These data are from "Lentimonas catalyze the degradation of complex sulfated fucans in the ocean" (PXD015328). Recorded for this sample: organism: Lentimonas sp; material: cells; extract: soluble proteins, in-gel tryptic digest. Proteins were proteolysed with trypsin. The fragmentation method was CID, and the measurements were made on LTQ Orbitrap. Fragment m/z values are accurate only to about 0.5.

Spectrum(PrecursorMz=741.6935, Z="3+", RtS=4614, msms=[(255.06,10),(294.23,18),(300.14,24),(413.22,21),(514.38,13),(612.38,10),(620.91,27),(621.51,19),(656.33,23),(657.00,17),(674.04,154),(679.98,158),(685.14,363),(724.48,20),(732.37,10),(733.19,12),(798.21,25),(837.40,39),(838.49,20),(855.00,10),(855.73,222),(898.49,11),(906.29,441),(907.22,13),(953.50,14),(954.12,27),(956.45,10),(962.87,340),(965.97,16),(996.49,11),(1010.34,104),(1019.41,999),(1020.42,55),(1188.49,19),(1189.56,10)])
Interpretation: SVILTDILGAEDHFGDMDFK
Conf.: firm
Monoisotopic mass: 2222.0565 Da
Backbone bonds with an ion: 7 of 19
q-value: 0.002
Precursor neutral mass: 2222.059 Da
Order taken from the database: S1-V2, T5-D6, E11-K20
Ions assigned: 300.14 [b_3], 413.22 [b_4], 620.91 [y_10(2+)], 656.33 [y_11(2+)], 674.04 [b_13-18(2+) or y_18-18(3+)], 679.98 [y_18(3+)], 685.14 [y_12(2+)], 798.21 [y_14(2+)], 837.40 [b_8-18], 838.49 [b_8-18 M+1], 855.73 [y_15(2+) or b_8], 906.29 [y_16(2+)], 962.87 [y_17(2+)], 1010.34 [y_18-18(2+) or y_18-17(2+)], 1019.41 [y_18(2+)]